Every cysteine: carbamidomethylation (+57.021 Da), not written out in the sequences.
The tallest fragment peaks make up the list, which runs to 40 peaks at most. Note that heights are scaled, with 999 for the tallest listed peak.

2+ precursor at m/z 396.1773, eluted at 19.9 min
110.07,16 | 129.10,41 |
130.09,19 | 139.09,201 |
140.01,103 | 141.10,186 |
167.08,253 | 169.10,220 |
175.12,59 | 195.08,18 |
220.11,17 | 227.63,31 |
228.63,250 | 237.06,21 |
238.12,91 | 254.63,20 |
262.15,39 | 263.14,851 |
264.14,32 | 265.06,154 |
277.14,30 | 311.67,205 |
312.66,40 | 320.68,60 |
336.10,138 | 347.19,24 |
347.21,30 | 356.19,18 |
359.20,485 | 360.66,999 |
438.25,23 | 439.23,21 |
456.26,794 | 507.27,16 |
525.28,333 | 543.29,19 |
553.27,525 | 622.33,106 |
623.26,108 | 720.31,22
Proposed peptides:
* APS(ph)PPSR, near certain, 99%
PTMs: phosphorylation on S3
Molecular formula: C30H51N10O13P
Precursor mass error: +3.3 ppm
Intensity explained: 78%
Bond coverage: 6 of 6
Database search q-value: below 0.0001
Source protein: G protein-regulated inducer of neurite outgrowth 1 (GPRIN1, Q7Z2K8)
Taxon: Homo sapiens
Residues the ladder does not order: none
Interpreted peaks:
| m/z | ion |
|---|---|
| 175.12 | y1 |
| 262.15 | y2 |
| 359.20 | y3 |
| 456.26 | y4 |
| 228.63 | y4^2+ |
| 623.26 | y5 |
| 720.31 | y6 |
| 360.66 | y6^2+ |
| 169.10 | b2 |
| 336.10 | b3 |
| 438.25 | y4-H2O |
| 439.23 | y4-NH3 |
| 525.28 | y5-H3PO4 |
| 263.14 | y5-H3PO4^2+ |
| 622.33 | y6-H3PO4 |
| 311.67 | y6-H3PO4^2+ |
| 238.12 | b3-H3PO4 |
| 141.10 | a2 |
| 347.19 | prec-H3PO4^2+ |
| 237.06 | internal PS(ph)-CO |
| 265.06 | internal PS(ph) |

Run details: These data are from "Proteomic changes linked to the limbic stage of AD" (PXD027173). Sample source (organism): Homo sapiens. Sample details: material: brain tissue, perirhinal cortex; clinical group: Alzheimer's disease (Braak stage III-IV); extract: Fe(III)-IMAC phosphopeptide enrichment. For digestion, trypsin was used. Instrument used: Q Exactive HF. Fragmentation used: HCD.